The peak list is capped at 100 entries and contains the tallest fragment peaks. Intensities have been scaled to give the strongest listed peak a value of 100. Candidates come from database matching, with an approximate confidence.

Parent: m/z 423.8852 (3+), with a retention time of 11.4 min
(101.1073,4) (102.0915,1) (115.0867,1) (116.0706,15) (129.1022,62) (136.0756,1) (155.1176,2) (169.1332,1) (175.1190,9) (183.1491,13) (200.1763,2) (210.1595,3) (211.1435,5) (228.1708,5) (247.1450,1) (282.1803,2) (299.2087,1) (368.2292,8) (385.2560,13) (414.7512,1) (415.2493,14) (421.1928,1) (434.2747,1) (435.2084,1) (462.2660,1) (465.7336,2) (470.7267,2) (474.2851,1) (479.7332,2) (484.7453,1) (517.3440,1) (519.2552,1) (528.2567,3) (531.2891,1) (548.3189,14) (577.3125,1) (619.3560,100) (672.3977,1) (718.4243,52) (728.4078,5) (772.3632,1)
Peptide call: REKQDDVSPVP [fairly high, 90%]
PTMs: none
Formula: C53H88N16O20
Theoretical neutral mass: 1268.6361 Da
Mass error: -1.8 ppm
Explained intensity: 8%
Backbone bonds with an ion: 4 of 10
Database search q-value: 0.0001
Observed mass: 1268.634 Da
Stretches of unproven order: R1-D6, V7-S8
Peaks accounted for: immonium K (101.11), y1 (116.07), b8-H2O++ (470.73), b8++ (479.73), b9-H2O++ (519.26), b9++ (528.26), b6 (772.36)
Likely co-fragmented peptide: KVAYPIR, charge 2, m/z 423.77; its peaks: y1 (175.12), b2 (228.17), b3 (299.21), y3 (385.26), y4 (548.32), y5 (619.36), y6 (718.42)

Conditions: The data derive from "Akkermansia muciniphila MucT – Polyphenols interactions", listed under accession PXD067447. Source organism: Akkermansia muciniphila ATCC BAA-835. Cleavage enzyme: trypsin. Acquisition details: instrument Orbitrap Exploris 480, fragmentation HCD.